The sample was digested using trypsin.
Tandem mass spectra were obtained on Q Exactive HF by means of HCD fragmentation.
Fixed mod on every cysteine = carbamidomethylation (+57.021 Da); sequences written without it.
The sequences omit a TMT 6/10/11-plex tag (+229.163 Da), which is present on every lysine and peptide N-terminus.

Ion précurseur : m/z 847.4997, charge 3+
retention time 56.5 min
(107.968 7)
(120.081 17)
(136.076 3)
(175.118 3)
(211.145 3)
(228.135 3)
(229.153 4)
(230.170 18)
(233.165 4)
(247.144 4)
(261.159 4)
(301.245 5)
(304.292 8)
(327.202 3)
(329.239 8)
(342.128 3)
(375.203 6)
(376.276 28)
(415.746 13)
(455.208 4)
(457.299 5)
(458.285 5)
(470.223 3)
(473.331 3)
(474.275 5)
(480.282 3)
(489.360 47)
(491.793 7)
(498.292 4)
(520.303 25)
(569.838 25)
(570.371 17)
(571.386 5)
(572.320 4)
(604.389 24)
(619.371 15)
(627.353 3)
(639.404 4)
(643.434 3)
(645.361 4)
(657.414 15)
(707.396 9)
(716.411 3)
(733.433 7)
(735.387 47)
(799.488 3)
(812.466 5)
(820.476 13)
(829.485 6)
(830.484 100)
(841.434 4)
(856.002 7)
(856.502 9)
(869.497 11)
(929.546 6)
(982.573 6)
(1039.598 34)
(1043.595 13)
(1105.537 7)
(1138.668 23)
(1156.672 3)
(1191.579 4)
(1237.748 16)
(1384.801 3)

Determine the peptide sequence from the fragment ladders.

Neutral precursor mass: 2539.477 Da, from m/z 847.4997 at charge 3+.

From the C-terminus, the y series, with water plus one proton (19.018) as its origin:
y1 376.276: +357.258 = K(+229.16)
y2 489.360: +113.084 = L/I
y3 604.389: +115.029 = possibly D
y4 733.433: +129.044 = E
y5 830.484: +97.051 = P
y6 929.546: +99.062 = V
y7 1043.595: +114.049 = N
y8 1156.672: +113.077 = L/I
Remainder from the last y ion to MH+: 1383.81 = a gap, not read here

b series, read from the N-terminus, starting from a proton (1.007):
b2 457.299: +456.292 = possibly A + R, or L/I + N, or Q + V, after taking off the terminal +229.16 (order not shown)
b3 570.371: +113.072 = L/I
b4 657.414: +87.043 = S
b6 869.497: +212.083 = possibly D + P (order not shown)
b7 982.573: +113.076 = L/I
b8 1039.598: +57.025 = G
b9 1138.668: +99.070 = V
b10 1237.748: +99.080 = V
b11 1384.801: +147.053 = F

Result: <456.292>LS<212.083>LGVVFLNVPE<115.029>LK, incomplete where a mass is shown. L = Leu or Ile.

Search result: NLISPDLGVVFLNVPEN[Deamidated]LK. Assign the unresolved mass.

[TMT6plex]-NL accounts for the 456.292 gap (calc. 456.290).
PD accounts for the 212.083 gap (calc. 212.080).
N[Deamidated] accounts for the 115.029 gap (calc. 115.027).
The peptide's calculated mass is 2539.467 Da.

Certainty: 99%
Peak assignments: 830.484 -> y5, 489.360 -> y2, 1039.598 -> b8, 376.276 -> y1, 569.838 -> y8-H2O²⁺, 604.389 -> y3, 1138.668 -> b9, 230.170 -> cleaved tag, 570.371 -> b3, 120.081 -> imm F, 1237.748 -> b10, 657.414 -> b4, 1043.595 -> y7, 415.746 -> y5²⁺, 869.497 -> b6, 733.433 -> y4, 982.573 -> b7, 375.203 -> internal-FLN, 929.546 -> y6, 474.275 -> internal-VFLN, 457.299 -> b2, 812.466 -> y5-H2O, 233.165 -> internal-FL-CO, 247.144 -> internal-VF, 639.404 -> b4-H2O, 261.159 -> internal-FL, 716.411 -> y4-NH3, 1384.801 -> b11, 342.128 -> internal-PEN[Deamidated], 1156.672 -> y8, 327.202 -> internal-LNV, 228.135 -> internal-LN